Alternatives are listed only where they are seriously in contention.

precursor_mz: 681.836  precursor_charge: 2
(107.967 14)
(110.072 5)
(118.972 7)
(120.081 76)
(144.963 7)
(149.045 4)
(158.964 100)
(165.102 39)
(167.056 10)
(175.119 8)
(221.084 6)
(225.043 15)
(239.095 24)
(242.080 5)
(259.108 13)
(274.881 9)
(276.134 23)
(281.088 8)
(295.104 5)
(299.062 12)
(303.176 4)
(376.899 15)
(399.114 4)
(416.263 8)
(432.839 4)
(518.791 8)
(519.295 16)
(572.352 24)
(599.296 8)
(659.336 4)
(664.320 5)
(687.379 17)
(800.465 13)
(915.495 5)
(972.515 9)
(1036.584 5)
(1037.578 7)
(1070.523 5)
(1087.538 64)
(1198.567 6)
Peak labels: [(175.12, "y(1) +R"), (303.18, "y(2) +Q"), (416.26, "y(3) +L"), (572.35, "y(5) +GV"), (687.38, "y(6) +D"), (800.47, "y(7) +I"), (915.50, "y(8) +D"), (972.52, "y(9) +G"), (1087.54, "y(10) +N[Deamidated]"), (276.13, "b(2) +FQ"), (1198.57, "y(11)-NH3"), (599.30, "y(11)-H2O^2"), (259.11, "b(2)-NH3"), (120.08, "Imm-F")]
First choice: FQN[Deamidated]GDIDGVLQR (0.99)
Chemical formula: C58H91N17O21
Monoisotopic mass: 1361.6575 Da
Matched intensity: 45%
Bonds covered: 9 of 11
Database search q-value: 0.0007
Protein match: Mitochondrial 10-formyltetrahydrofolate dehydrogenase (ALDH1L2, Q3SY69)
Location: 836-847
Organism: Homo sapiens
Observed mass: 1361.657 Da

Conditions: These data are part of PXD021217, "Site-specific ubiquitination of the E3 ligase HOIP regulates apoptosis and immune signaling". Taxon: Homo sapiens. Recorded for this sample: strain: HEK293T; material: cells; extract: GST-linear TUBE pulldown, in-gel tryptic digest. The protein sample was treated with trypsin for digestion. The instrument in this experiment was Q Exactive; ions were fragmented by HCD.